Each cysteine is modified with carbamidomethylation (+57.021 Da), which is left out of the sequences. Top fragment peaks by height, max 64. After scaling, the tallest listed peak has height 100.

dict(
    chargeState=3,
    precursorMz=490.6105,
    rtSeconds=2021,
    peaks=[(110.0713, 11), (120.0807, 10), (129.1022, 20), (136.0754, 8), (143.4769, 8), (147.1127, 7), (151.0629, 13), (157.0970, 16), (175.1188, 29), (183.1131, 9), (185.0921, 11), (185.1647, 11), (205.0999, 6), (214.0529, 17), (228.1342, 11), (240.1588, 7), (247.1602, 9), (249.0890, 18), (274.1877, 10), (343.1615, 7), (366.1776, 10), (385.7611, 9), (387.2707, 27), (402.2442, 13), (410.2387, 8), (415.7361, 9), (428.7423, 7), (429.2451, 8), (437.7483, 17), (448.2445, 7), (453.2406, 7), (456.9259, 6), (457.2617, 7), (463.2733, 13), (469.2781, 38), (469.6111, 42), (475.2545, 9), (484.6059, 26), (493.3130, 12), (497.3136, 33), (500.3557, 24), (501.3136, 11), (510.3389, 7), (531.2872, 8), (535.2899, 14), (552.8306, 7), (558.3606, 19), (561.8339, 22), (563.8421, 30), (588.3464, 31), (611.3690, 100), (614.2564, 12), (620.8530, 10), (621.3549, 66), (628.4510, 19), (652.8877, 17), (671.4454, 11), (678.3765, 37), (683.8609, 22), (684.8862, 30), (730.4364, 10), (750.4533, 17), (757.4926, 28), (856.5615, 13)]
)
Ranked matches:
#1 TM[Oxidation]VEHVEKILVR - 99%
PTMs: oxidation on M2; Calculated monoisotopic mass: 1468.8072 Da; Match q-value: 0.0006; Residues the ladder does not order: none
What each peak is: 611.37 = y10^2, 469.61 = precursor-CH4SO^3 iso1, 469.28 = precursor-CH4SO^3, 497.31 = y8^2, 684.89 = y11^2, 175.12 = y1, 757.49 = y6, 387.27 = y3, 484.61 = precursor-H2O^3, 500.36 = y4, 561.83 = y9^2, 628.45 = y5, 249.09 = b2, 652.89 = y11-CH4SO^2, 856.56 = y7, 614.26 = b5, 185.09 = b2-CH4SO, 110.07 = H immonium, 366.18 = VEH internal, 274.19 = y2, 552.83 = y9-H2O^2, 457.26 = y11^3 iso1, 456.93 = y11^3

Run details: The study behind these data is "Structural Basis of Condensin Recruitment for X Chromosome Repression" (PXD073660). The sample material stems from Caenorhabditis elegans. The sample: treatment: BS3 cross-linking; dose: 0.5 mM BS3; extract: in-gel trypsin digest of cross-linked bands. Digestion enzyme: trypsin. The experiment used Orbitrap Ascend as its mass spectrometer.